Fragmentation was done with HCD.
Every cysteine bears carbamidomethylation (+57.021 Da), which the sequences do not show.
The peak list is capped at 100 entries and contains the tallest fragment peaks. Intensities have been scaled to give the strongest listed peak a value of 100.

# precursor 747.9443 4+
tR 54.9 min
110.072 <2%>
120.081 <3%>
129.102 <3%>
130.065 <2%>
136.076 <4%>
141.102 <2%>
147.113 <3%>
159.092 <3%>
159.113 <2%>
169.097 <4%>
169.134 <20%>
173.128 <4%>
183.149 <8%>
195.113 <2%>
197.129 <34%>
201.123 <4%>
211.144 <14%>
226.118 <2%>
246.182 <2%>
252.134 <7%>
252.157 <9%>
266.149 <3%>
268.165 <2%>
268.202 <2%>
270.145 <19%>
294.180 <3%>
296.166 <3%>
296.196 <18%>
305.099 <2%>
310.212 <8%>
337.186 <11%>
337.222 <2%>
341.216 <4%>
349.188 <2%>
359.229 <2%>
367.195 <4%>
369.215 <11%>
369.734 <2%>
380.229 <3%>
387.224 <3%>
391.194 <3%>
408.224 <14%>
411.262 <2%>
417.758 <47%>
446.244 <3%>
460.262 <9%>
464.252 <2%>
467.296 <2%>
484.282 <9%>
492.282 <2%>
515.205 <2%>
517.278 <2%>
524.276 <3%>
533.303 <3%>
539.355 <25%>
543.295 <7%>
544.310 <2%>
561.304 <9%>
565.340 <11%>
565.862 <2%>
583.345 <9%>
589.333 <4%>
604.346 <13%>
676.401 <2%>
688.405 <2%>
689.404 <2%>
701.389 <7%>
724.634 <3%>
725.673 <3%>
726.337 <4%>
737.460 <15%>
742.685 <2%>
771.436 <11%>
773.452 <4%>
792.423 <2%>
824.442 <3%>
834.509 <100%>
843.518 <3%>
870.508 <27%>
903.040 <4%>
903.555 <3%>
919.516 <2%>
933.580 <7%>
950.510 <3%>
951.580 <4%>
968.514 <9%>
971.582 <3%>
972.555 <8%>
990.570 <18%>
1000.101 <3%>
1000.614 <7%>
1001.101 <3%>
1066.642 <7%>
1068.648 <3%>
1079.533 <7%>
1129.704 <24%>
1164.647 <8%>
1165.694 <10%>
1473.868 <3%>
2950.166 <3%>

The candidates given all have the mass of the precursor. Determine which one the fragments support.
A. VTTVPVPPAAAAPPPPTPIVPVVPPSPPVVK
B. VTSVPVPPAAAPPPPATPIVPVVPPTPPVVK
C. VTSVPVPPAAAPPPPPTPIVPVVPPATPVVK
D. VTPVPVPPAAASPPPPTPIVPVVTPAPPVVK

B; VTSVPVPPAAAPPPPATPIVPVVPPTPPVVK.

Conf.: 0.99
Marked peaks:
129.10 → y1-H2O+
141.10 → internal-PA-CO
147.11 → y1+
169.10 → internal-PA
169.13 → internal-VP-CO
173.13 → y3++
183.15 → internal-PI-CO
195.11 → internal-PP
197.13 → internal-VP
201.12 → b2+
211.14 → internal-PI
246.18 → y2+
266.15 → internal-PPA
270.15 → b3-H2O+
294.18 → internal-PVP
296.20 → internal-VPV
310.21 → internal-PIV
337.19 → internal-PPAA
359.23 → a4+
367.20 → internal-PPAT
369.22 → b4-H2O+
387.22 → b4+
408.22 → internal-PPAAA
411.26 → internal-TPIV
417.76 → y8++
464.25 → internal-PPPAT
467.30 → y9++
484.28 → b5+
492.28 → internal-PTPPV
539.36 → y5+
561.30 → internal-PPPPAT
565.34 → b6-H2O+
583.35 → b6+
589.33 → internal-PPTPPV
737.46 → y7+
834.51 → y8+
903.04 → y18++
919.52 → b10+
933.58 → y9+
951.58 → y19++
972.56 → b11-H2O+
990.57 → b11+
1000.10 → y20++
1129.70 → y11+